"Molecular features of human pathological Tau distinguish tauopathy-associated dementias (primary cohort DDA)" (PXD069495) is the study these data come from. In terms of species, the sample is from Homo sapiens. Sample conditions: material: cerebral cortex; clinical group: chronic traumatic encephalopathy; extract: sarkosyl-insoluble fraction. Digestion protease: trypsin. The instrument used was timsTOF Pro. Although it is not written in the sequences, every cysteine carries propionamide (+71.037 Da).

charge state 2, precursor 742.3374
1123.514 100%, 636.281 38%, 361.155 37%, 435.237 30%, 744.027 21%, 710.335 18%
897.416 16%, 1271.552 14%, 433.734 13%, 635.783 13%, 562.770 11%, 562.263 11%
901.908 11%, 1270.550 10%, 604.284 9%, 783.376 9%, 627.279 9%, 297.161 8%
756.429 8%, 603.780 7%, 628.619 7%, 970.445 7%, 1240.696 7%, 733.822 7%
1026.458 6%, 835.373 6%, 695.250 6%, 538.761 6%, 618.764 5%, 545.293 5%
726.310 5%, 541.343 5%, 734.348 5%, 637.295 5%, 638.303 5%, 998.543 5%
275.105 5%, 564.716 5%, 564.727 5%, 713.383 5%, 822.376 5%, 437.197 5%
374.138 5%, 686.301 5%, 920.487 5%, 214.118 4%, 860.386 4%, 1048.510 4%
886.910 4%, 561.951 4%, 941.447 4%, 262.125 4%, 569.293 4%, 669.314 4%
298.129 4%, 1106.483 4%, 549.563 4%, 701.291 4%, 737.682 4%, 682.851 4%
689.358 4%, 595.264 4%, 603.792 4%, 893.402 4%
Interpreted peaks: y3 +PYR at 435.24; y6 +SNF at 783.38; y7 +N at 897.42; y8 +E at 1026.46; y9 +P at 1123.51; y9^2+ at 562.26; y10 +M[Oxidation] at 1270.55; y10^2+ at 635.78; b2 +NV at 214.12; b3 +M[Oxidation] at 361.16; b6 +PEN at 701.29; y9-NH3 at 1106.48; y10-CH4SO^2+ at 603.78; b6-CH4SO at 637.30; precursor-CH4SO^2+ at 710.34; precursor-NH3^2+ at 733.82; int. M[Oxidation]PE at 374.14; y9^2+ isotope at 562.77; y10-CH4SO^2+ isotope at 604.28; y10 isotope at 1271.55
Candidates, best first:
1. NVM[Oxidation]PENSNFPYR: confident
PTMs: oxidation on M3 | Calculated monoisotopic mass: 1482.6562 Da | Precursor error: +2.8 ppm | Intensity explained: 53% | Bond coverage: 6 of 11 | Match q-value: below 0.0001 | Taxon: Homo sapiens | Observed mass: 1482.660 Da | Stretches of unproven order: N1-V2, S7-F9, P10-R12